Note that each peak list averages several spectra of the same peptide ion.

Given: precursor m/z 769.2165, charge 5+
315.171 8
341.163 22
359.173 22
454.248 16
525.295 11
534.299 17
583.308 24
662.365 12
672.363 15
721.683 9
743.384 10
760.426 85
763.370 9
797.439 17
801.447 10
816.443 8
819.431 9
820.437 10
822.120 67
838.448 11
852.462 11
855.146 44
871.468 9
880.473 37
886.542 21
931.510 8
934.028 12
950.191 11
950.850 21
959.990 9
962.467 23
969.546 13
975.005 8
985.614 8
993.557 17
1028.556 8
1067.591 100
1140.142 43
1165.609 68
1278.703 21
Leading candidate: TNVPHIFAIGDIVGQ[Deamidated]PMLAHKGVHEGHVAAEVIAGKK - strong
Formula: C173H277N49O48S
Matched intensity: 44%
Protein match: Dihydrolipoyl dehydrogenase (lpdA, P0A9P0)
Position in protein: 303-339
Order taken from the database: T1-V3, P4-I6, F7-A8, V13-Q15, P16-L18, H20-K21, G22-H27, A29-K37
Ions assigned: 315.171 b3, 583.308 b11 2+, 662.365 b6, 760.426 y22 3+, 801.447 y16 2+, 880.473 b8, 886.542 y9, 931.510 y27 3+, 934.028 y18 2+, 969.546 y19 2+, 985.614 y10, 993.557 b9, 1140.142 y22 2+, 1165.609 b11, 1278.703 b12

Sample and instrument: This sample is of Escherichia coli origin. Precursors were fragmented using HCD.